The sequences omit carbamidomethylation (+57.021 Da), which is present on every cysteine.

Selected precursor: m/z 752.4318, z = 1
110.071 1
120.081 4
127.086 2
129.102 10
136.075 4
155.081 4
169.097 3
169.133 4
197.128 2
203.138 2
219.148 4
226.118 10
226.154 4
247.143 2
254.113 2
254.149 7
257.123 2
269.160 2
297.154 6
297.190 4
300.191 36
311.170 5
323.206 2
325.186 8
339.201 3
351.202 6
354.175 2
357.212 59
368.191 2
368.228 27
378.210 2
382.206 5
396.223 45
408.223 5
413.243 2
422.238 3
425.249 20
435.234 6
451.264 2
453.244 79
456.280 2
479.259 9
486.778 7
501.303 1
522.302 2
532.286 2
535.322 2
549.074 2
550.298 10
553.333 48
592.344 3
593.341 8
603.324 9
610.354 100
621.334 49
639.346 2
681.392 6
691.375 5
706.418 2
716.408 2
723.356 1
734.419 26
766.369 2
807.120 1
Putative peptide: AAGPVGPAL
ID confidence: 99%
PTMs: none; Monoisotopic mass: 751.4228 Da; Precursor mass error: +2.2 ppm; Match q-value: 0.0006; From protein: Phosphatidylinositol 3-kinase regulatory subunit beta (PIK3R2, O00459); Position in protein: 201-209; Precursor neutral mass: 751.425 Da; Residues the ladder does not order: none
Marked peaks: 127.086 [internal GP-CO], 155.081 [internal GP], 169.097 [internal PA], 169.133 [internal PV-CO], 197.128 [internal PV], 203.138 [y2], 226.118 [internal AGP], 254.149 [internal GPV], 269.160 [a4], 297.154 [b4], 300.191 [y3], 311.170 [internal GPVG], 325.186 [internal AGPV], 339.201 [y4-H2O], 351.202 [internal PVGP], 357.212 [y4], 368.228 [a5], 378.210 [b5-H2O], 396.223 [b5], 422.238 [internal PVGPA], 425.249 [a6], 435.234 [b6-H2O], 453.244 [b6], 456.280 [y5], 522.302 [a7], 532.286 [b7-H2O], 550.298 [b7], 553.333 [y6], 593.341 [a8], 603.324 [b8-H2O], 610.354 [y7], 621.334 [b8], 681.392 [y8], 734.419 [p-H2O]

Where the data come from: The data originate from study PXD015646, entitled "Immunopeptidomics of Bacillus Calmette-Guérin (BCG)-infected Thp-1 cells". Sample details: organism: Homo sapiens infected with Mycobacterium bovis BCG; strain: THP-1; material: macrophage-like cells (PMA-differentiated); treatment: infection with BCG-GFP; extract: HLA class I-bound peptides (W6/32 immunoprecipitation); fraction: pooled even HPLC fractions. The experiment did not involve protease digestion of the sample. The experiment used Orbitrap Fusion Lumos as its mass spectrometer.